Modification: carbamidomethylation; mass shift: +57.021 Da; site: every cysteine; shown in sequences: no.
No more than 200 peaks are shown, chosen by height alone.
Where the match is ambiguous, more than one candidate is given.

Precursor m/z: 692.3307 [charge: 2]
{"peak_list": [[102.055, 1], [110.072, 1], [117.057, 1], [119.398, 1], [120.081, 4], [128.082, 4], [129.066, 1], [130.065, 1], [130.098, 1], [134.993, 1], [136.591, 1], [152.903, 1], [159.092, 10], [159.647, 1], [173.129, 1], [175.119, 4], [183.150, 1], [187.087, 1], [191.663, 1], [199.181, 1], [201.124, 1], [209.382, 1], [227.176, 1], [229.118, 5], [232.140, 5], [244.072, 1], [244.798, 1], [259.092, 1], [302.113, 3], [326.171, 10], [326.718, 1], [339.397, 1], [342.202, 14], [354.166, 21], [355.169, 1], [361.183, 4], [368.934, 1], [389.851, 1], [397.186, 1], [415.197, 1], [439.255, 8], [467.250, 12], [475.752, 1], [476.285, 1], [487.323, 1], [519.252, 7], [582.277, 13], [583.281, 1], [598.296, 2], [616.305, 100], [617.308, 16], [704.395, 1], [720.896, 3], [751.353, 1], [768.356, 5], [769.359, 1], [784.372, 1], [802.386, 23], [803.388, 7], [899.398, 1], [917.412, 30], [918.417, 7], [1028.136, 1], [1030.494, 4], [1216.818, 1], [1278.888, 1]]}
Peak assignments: 175.119 -> y1 | 232.140 -> y2 | 361.183 -> y3 | 519.252 -> y5 | 616.305 -> y6 | 802.386 -> y7 | 917.412 -> y8 | 1030.494 -> y9 | 354.166 -> b3 | 467.250 -> b4 | 582.277 -> b5 | 768.356 -> b6 | 598.296 -> y6-18 | 784.372 -> y7-18 | 899.398 -> y8-18 | 326.171 -> a3 | 439.255 -> a4 | 199.181 -> II-28 internal | 201.124 -> ID-28 internal | 227.176 -> II internal | 229.118 -> ID internal | 302.113 -> DW internal | 342.202 -> IID internal | 415.197 -> IDW internal | 102.055 -> imm. E | 159.092 -> imm. W | 355.169 -> b3 13C | 583.281 -> b5 13C | 617.308 -> y6 13C | 769.359 -> b6 13C | 803.388 -> y7 13C | 918.417 -> y8 13C
Peptide: (pyro)-QEIIDWPGTEGR, probability 99%
Chemical formula: C61H90N16O21 | Share of listed intensity explained: 89% | Bonds covered: 8 of 11 | Source protein: Box C/D snoRNA protein 1 (ZNHIT6, Q9NWK9) | Location: 80-91 | Species: Homo sapiens | Measured neutral mass: 1382.647 Da | Order not shown by the fragments: Q1-I3, G8-T9

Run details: The biological source of the sample is Homo sapiens. Sample conditions: strain: U2OS; material: cells; method: Q Exactive HF; fraction: F1. Cleavage enzyme: trypsin. The method of fragmentation was HCD.